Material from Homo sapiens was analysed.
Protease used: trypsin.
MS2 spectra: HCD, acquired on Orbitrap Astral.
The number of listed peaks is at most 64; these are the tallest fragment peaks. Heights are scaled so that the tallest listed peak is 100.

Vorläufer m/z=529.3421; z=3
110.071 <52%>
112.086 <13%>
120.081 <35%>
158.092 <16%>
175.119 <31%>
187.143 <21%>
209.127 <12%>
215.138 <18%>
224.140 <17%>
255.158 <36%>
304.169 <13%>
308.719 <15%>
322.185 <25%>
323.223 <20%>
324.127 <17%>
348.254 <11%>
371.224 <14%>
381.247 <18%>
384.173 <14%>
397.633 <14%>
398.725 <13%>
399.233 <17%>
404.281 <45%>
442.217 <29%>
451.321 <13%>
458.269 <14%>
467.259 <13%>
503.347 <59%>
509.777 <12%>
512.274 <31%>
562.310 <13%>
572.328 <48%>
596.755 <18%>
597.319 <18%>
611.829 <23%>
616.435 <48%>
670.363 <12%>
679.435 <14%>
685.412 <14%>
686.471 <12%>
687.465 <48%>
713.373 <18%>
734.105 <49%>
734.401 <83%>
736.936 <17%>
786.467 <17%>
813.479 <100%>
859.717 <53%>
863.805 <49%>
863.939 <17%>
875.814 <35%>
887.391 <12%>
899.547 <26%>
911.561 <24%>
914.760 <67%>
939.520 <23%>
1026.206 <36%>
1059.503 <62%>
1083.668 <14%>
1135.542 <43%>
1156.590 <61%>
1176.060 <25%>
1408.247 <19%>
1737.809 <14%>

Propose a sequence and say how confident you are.
1. (tmtpro)-VVLALTLLHFR - 99%

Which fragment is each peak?
| m/z | ion |
|---|---|
| 175.119 | y1 |
| 322.185 | y2 |
| 572.328 | y4 |
| 685.412 | y5 |
| 786.467 | y6 |
| 899.547 | y7 |
| 1083.668 | y9 |
| 404.281 | b1 |
| 503.347 | b2 |
| 616.435 | b3 |
| 687.465 | b4 |
| 158.092 | y1-NH3 |
| 442.217 | y3-NH3 |
| 110.071 | H immonium |
| 112.086 | R-NH3 immonium |
| 120.081 | F immonium |

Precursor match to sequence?
The calculated m/z is 529.3420, so the error is +0.3 ppm.

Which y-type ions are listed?
y1, y2, y4, y5, y6, y7 and y9.

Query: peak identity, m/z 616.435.
What appears at m/z 616.435 is b3, namely the first 3 residues (VVL), charge 1+.